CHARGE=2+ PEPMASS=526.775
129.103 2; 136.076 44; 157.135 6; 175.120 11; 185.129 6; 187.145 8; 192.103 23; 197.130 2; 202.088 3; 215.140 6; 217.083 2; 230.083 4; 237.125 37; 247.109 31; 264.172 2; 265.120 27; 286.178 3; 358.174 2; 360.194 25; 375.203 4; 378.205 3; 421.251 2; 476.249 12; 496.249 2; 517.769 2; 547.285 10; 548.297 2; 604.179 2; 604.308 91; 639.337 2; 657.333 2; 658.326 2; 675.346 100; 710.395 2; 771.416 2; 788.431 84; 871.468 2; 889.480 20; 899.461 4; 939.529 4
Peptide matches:
1) YTLAGATAER - 0.99
Mods: none | Molecular formula: C45H73N13O16 | Calculated monoisotopic mass: 1051.5298 Da | Share of listed intensity explained: 90% | Backbone bonds with an ion: 8 of 9 | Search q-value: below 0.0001 | From protein: Peptidase M16 (C3Y92_01585, A0A4P6HFW0) | Residues: 685-694 | Stretches of unproven order: A8-E9
Assignments: 136.076 (immonium Y); 157.135 (internal-LA-CO); 175.120 (y1); 185.129 (internal-LA); 187.145 (internal-TL-CO); 197.130 (internal-TL-H2O); 215.140 (internal-TL); 237.125 (a2); 247.109 (b2-H2O); 265.120 (b2); 286.178 (internal-TLA); 358.174 (y3-NH3); 360.194 (b3-H2O); 375.203 (y3); 378.205 (b3); 476.249 (y4); 517.769 (prec-H2O^2); 547.285 (y5); 604.308 (y6); 657.333 (y7-H2O); 675.346 (y7); 788.431 (y8); 871.468 (y9-H2O); 889.480 (y9)

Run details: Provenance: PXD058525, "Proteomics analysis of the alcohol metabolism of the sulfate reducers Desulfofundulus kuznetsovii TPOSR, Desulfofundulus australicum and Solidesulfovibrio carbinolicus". Conditions of this sample: material: cells; genotype: wild type; treatment: electron donor: ethanol; dose: 20 mM; medium: sulfate basal medium with cobalt and vitamin B12; time: mid-exponential phase. The digestion used trypsin. The spectra come from Orbitrap Exploris 480, and fragmentation was by HCD.